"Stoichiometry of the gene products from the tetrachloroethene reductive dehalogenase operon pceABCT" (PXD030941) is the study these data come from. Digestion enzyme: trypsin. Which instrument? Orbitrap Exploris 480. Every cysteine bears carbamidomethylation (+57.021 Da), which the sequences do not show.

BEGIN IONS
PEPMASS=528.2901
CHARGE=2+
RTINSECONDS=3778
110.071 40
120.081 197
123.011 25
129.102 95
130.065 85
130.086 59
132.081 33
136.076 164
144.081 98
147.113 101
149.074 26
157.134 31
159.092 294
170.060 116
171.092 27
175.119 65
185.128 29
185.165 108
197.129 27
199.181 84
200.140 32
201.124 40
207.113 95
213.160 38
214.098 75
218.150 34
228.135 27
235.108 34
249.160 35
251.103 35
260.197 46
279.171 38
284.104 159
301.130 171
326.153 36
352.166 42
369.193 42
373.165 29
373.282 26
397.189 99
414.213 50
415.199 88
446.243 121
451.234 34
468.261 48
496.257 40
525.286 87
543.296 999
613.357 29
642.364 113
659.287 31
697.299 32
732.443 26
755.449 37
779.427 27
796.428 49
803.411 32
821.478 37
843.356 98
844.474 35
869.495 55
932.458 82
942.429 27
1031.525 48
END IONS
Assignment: WNLVPPMAK (confidence 99%)
Molecular formula: C50H78N12O11S | Monoisotopic mass: 1054.5634 Da | Precursor error: +2.2 ppm | Intensity explained: 54% | Backbone bonds with an ion: 7 of 8 | Residues the ladder does not order: P6-M7
Peaks accounted for: 129.102 = y(1)-18; 130.086 = y(1)-17; 147.113 = y(1); 159.092 = imm W; 185.165 = internal LV-28; 197.129 = internal VP; 200.140 = y(2)-18; 201.124 = y(2)-17; 213.160 = internal LV; 218.150 = y(2); 228.135 = internal NL; 284.104 = b(2)-17; 301.130 = b(2); 326.153 = internal PPM; 397.189 = b(3)-17; 414.213 = b(3); 446.243 = y(4); 496.257 = b(4)-17; 543.296 = y(5); 642.364 = y(6); 755.449 = y(7); 869.495 = y(8)